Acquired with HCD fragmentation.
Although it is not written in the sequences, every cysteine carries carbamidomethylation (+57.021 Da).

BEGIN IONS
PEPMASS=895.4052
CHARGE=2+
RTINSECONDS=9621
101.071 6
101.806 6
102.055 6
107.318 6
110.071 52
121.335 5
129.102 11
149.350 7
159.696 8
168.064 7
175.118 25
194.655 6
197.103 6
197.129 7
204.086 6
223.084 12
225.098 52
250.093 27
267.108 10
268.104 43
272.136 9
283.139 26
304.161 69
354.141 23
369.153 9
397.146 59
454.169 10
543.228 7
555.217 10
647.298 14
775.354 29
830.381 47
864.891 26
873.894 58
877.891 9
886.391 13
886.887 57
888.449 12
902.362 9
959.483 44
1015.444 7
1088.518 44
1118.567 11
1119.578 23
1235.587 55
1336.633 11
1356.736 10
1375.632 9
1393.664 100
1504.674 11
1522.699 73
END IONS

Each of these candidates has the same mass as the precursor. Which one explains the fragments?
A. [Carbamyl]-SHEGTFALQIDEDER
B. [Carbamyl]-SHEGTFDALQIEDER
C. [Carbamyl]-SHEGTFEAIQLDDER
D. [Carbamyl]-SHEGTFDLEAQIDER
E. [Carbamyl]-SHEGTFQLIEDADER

Chosen: C ([Carbamyl]-SHEGTFEAIQLDDER).

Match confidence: 99%
Ion assignments: immonium Q = 101.071, immonium E = 102.055, immonium H = 110.071, y1 = 175.118, b2-H2O = 250.093, int. HE = 267.108, b2 = 268.104, y2 = 304.161, a3 = 369.153, b3 = 397.146, b4 = 454.169, b5 = 555.217, y5 = 647.298, y6 = 775.354, y14^2+ = 830.381, prec-H2O^2+ = 886.391, prec-NH3^2+ = 886.887, y7 = 888.449, b8 = 902.362, y8 = 959.483, b9 = 1015.444, y9 = 1088.518, y10 = 1235.587, y11 = 1336.633, y12-H2O = 1375.632, y12 = 1393.664, y13-H2O = 1504.674, y13 = 1522.699